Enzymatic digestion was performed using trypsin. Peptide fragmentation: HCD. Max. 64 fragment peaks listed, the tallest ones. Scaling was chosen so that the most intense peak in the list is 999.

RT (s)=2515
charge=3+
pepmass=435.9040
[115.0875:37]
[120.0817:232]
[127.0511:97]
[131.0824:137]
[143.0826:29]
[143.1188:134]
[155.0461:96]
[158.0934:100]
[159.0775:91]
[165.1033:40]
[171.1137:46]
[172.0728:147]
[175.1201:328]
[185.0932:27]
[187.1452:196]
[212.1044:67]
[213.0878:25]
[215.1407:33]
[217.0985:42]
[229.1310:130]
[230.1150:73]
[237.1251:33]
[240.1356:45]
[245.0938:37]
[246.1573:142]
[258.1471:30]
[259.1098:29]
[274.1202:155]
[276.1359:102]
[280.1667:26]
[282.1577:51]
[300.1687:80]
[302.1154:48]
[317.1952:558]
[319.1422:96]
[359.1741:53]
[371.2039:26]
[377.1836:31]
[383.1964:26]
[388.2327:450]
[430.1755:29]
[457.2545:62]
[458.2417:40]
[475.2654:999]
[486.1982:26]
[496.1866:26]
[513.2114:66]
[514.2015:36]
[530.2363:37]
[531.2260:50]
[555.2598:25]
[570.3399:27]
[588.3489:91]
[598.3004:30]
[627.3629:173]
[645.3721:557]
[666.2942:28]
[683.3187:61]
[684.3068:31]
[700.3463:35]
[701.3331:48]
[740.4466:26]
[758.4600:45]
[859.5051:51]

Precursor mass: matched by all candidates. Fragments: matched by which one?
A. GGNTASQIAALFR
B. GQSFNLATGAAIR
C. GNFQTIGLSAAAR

Candidate C. Matched b and y ions by option: 1 for A, 2 for B and 11 for C.

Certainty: 99%
Interpreted peaks: y5 at 475.27 | y3 at 317.20 | y7 at 645.37 | y4 at 388.23 | y1 at 175.12 | Imm-F at 120.08 | int. TI-CO at 187.15 | y7-H2O at 627.36 | b2 at 172.07 | y2 at 246.16 | int. SA-CO at 131.08 | int. IG-CO at 143.12 | y2-NH3 at 229.13 | int. FQ at 276.14 | y1-NH3 at 158.09 | b2-NH3 at 155.05 | b3 at 319.14 | y6 at 588.35 | int. SA at 159.08 | y3-NH3 at 300.17 | int. QT at 230.12 | int. QT-H2O at 212.10 | y5-H2O at 457.25 | int. FQT-H2O at 359.17 | y9 at 859.51 | b5-NH3 at 531.23 | b3-NH3 at 302.12 | b7-NH3 at 701.33 | int. IG at 171.11 | y8 at 758.46 | int. GLS-H2O at 240.14 | y5-NH3 at 458.24 | int. AA-CO at 115.09 | b5-H2O at 530.24 | b7-H2O at 700.35 | int. TI at 215.14 | int. FQT at 377.18 | int. GLS at 258.15 | int. AA at 143.08 | b4-NH3 at 430.18 | y6-H2O at 570.34 | y8-H2O at 740.45 | y4-NH3 at 371.20